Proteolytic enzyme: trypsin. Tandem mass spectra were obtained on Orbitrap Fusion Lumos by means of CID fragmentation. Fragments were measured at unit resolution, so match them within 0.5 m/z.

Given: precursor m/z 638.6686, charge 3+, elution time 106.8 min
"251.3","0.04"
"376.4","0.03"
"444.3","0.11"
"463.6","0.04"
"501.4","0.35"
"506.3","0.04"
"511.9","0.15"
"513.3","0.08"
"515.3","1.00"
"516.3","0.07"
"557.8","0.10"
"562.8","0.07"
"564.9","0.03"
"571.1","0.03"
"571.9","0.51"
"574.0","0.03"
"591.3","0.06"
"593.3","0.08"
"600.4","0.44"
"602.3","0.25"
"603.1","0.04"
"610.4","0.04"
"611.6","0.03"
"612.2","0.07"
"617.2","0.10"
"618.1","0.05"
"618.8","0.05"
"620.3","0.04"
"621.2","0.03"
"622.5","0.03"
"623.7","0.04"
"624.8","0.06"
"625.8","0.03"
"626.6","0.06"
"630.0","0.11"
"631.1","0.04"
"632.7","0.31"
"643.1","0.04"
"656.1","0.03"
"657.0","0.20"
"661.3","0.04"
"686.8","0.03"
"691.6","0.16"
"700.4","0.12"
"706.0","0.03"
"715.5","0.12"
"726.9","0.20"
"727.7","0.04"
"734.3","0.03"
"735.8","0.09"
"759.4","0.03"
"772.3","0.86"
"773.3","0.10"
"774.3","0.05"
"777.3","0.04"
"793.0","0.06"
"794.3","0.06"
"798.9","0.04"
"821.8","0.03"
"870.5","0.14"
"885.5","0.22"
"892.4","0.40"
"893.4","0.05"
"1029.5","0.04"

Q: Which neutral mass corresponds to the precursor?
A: With 1.00728 as the proton mass, (m/z − 1.00728) × 3 = 1912.984 Da.

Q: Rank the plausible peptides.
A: {"[+229.1629]-YAEIADHLGLSAPGDR": "99%"}

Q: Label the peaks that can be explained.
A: 515.3 = y5, 772.3 = y8, 571.9 = b8 2+, 600.4 = b9 2+, 892.4 = b6, 632.7 = p-H2O 3+, 602.3 = y6, 885.5 = y9, 726.9 = b12-H2O 2+, 657.0 = b10 2+, 691.6 = b11-H2O 2+, 511.9 = y10 2+, 870.5 = b15 2+, 700.4 = b11 2+, 715.5 = y7, 444.3 = y4, 773.3 = y8 isotope, 735.8 = b12 2+, 593.3 = b3, 516.3 = y5 isotope, 893.4 = b6 isotope, 1029.5 = b7, 661.3 = y13 2+, 603.1 = y6 isotope

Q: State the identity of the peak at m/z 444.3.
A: Ion: y4. m/z: 444.3. Corresponds to the last 4 residues (PGDR), charge 1+.

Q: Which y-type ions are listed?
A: y4, y5, y6, y7, y8, y9, y10 and y13.

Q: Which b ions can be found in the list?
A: b3, b6, b7, b8, b9, b10, b11, b12 and b15.

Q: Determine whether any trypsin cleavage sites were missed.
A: None.